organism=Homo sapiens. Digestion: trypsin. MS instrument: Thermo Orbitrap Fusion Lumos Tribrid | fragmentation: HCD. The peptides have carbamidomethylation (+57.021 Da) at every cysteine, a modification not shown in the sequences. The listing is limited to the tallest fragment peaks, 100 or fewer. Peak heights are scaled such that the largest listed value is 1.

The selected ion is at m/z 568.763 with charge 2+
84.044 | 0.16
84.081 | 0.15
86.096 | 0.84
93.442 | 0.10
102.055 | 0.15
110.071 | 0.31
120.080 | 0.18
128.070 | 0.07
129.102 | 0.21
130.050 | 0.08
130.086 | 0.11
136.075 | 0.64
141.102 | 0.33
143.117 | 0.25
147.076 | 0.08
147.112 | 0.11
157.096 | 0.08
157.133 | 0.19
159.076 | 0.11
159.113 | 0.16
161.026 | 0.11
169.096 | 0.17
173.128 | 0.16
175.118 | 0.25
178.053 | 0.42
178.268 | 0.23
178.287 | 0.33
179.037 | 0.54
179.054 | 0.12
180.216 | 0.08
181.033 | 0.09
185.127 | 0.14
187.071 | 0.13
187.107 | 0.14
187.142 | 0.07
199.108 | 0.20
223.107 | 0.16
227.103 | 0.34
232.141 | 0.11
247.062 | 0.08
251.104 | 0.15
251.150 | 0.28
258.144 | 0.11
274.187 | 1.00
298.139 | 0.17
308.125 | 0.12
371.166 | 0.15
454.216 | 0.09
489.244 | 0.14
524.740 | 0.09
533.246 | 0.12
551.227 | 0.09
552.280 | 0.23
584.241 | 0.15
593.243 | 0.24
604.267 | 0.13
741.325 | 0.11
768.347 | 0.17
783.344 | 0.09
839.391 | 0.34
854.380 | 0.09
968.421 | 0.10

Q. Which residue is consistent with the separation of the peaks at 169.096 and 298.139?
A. A gap of 129.043 fits glutamate (E), residue mass 129.043.

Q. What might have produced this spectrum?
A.
* APEATDYDVR - 99%

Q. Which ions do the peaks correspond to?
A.
y2	274.19
Imm-Y	136.08
y7	839.39
a2	141.10
y1	175.12
y4	552.28
b3	298.14
b2	169.10
y6	768.35
Imm-E-H2O	84.04
Imm-E	102.06
y9^2+	533.25
y8	968.42
y9-NH3^2+	524.74

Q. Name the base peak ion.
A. It is y2 at m/z 274.187: the last 2 residues (VR), charge 1+.

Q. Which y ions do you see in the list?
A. y1, y2, y4, y6, y7, y8 and y9.

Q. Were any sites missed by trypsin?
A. No missed cleavages.